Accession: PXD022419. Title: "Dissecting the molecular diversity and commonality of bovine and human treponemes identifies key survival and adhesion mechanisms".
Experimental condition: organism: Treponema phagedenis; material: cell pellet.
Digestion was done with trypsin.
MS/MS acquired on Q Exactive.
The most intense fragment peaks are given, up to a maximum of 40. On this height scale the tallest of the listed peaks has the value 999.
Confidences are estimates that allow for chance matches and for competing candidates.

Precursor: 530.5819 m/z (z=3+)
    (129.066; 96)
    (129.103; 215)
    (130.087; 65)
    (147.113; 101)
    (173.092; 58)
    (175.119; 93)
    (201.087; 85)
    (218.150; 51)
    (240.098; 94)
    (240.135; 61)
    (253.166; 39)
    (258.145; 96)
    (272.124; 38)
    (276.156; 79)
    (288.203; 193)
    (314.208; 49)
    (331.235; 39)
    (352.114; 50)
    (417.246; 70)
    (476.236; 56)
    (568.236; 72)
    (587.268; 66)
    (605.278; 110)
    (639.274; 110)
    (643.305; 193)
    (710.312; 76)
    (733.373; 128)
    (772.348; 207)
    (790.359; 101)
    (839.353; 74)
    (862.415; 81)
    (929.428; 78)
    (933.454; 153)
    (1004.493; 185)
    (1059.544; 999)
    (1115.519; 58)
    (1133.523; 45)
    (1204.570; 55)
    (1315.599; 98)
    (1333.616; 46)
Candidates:
#1 QQEAEAAEKEAEEK (confident)
PTMs: none; Chemical formula: C64H104N18O29; Mass error: +1.4 ppm; Measured neutral mass: 1588.724 Da; Order not shown by the fragments: A11-E12
Peaks accounted for:
* 129.103 = y(1)-18
* 130.087 = y(1)-17
* 147.113 = y(1)
* 173.092 = internal EA-28
* 201.087 = internal EA
* 240.098 = b(2)-17
* 258.145 = y(2)-18
* 272.124 = internal AEA
* 276.156 = y(2)
* 476.236 = y(4)
* 568.236 = b(5)-18
* 587.268 = y(5)-18
* 605.278 = y(5)
* 639.274 = b(6)-18
* 710.312 = b(7)-18
* 733.373 = y(6)
* 839.353 = b(8)-18
* 862.415 = y(7)
* 933.454 = y(8)
* 1004.493 = y(9)
* 1115.519 = y(10)-18
* 1133.523 = y(10)
* 1204.570 = y(11)
* 1315.599 = y(12)-18
* 1333.616 = y(12)
Likely interfering peptide: LREEDELR (2+, m/z 530.28): y(1) 175.119, y(2) 288.203, y(3) 417.246, b(5) 643.305, b(6) 772.348, y(6) 790.359